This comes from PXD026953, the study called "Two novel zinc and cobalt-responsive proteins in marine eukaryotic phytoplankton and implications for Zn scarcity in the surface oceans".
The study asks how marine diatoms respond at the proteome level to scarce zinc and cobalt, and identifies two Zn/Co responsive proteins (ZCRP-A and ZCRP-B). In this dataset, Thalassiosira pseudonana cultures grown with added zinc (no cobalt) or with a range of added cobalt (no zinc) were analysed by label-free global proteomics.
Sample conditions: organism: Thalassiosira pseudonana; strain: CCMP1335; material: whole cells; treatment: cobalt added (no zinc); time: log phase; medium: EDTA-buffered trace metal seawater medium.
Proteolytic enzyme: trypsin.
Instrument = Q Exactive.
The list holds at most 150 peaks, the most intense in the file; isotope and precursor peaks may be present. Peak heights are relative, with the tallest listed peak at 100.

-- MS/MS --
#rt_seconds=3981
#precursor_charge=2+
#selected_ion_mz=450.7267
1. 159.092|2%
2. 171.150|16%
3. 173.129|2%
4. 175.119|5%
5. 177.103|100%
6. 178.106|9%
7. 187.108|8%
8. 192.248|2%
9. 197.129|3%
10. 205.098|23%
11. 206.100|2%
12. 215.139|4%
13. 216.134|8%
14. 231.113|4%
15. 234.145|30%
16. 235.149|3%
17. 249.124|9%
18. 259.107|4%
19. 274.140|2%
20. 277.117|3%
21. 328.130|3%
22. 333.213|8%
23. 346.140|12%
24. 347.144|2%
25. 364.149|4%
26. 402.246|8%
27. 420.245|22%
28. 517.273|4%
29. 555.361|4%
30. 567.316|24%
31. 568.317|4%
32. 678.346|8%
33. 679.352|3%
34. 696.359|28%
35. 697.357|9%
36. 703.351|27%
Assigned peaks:
* 234.145 = y2 +SK
* 333.213 = y3 +V
* 420.245 = y4 +S
* 567.316 = y5 +F
* 696.359 = y6 +E
* 205.098 = b2 +GF
* 216.134 = y2-H2O
* 678.346 = y6-H2O
* 177.103 = a2
* 187.108 = SV internal
* 249.124 = FE-CO internal
* 259.107 = FE-H2O internal
* 274.140 = SVS internal
* 277.117 = FE internal
* 346.140 = EFS-H2O internal
* 364.149 = EFS internal
* 178.106 = a2 iso1
* 206.100 = b2 iso1
* 235.149 = y2 iso1
* 347.144 = EFS-H2O internal iso1
* 568.317 = y5 iso1
* 679.352 = y6-H2O iso1
* 697.357 = y6 iso1
Proposed peptide: GFEFSVSK
Confidence: almost certain, 99%
Mods: none; Molecular formula: C42H61N9O13; Theoretical neutral mass: 899.4389 Da; Mass error: -0.0 ppm; Bonds covered: 5 of 7; Neutral mass: 899.439 Da; Order not fixed by the main ion series: G1-F2, S7-K8